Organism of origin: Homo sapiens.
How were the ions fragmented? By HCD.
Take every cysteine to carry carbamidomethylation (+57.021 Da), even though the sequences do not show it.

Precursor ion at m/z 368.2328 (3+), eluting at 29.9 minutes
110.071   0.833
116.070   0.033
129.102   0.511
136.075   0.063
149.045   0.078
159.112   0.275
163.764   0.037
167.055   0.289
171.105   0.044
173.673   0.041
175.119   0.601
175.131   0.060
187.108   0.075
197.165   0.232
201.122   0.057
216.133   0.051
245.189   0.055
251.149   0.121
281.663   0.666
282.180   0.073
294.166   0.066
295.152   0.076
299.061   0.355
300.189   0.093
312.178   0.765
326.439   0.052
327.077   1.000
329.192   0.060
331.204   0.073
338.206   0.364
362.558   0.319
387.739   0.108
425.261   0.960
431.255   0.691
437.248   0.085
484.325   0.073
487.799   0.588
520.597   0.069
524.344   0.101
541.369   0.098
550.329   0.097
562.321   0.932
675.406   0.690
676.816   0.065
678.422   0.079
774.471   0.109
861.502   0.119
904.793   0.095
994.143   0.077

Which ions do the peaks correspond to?
425.261 → y4
562.321 → y5
281.663 → y5 2+
675.406 → y6
338.206 → y6 2+
774.471 → y7
387.739 → y7 2+
861.502 → y8
431.255 → y8 2+
487.799 → y9 2+
541.369 → b5
678.422 → b6
524.344 → b5-NH3
331.204 → b6-NH3 2+
362.558 → precursor-NH3 3+
110.071 → imm. H

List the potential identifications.
KLSVLHIHGV (confidence 90%)

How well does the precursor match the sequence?
Theoretical m/z = 368.2292, thus error = +9.7 ppm.

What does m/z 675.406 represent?
Identity of m/z 675.406: y6 - the last 6 residues (LHIHGV), charge 1+.